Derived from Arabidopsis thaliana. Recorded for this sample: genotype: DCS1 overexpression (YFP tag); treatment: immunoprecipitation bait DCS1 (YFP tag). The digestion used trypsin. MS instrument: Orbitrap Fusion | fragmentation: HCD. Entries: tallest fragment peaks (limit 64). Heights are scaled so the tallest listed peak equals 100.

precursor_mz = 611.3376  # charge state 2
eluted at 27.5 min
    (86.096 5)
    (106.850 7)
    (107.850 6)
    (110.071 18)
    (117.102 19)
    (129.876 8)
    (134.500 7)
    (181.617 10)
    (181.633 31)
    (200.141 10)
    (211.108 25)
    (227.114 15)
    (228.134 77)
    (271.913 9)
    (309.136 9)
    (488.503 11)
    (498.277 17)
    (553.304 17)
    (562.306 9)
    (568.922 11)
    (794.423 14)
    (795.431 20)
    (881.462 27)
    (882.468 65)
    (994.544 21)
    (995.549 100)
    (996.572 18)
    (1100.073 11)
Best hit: VQLSSGARPVHA
Certainty: good
Molecular formula: C52H88N18O16 | Theoretical neutral mass: 1220.6626 Da | Mass error: -1.6 ppm | Share of listed intensity explained: 56% | Backbone bonds with an ion: 4 of 11 | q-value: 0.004 | Order not fixed by the main ion series: V1-Q2, S5-V10, H11-A12
Matched peaks: 227.114 y2, 794.423 y8, 881.462 y9, 994.544 y10, 228.134 b2, 995.549 b10, 498.277 b10^2, 562.306 y5-NH3, 211.108 b2-NH3, 200.141 a2, 86.096 immonium L/I, 110.071 immonium H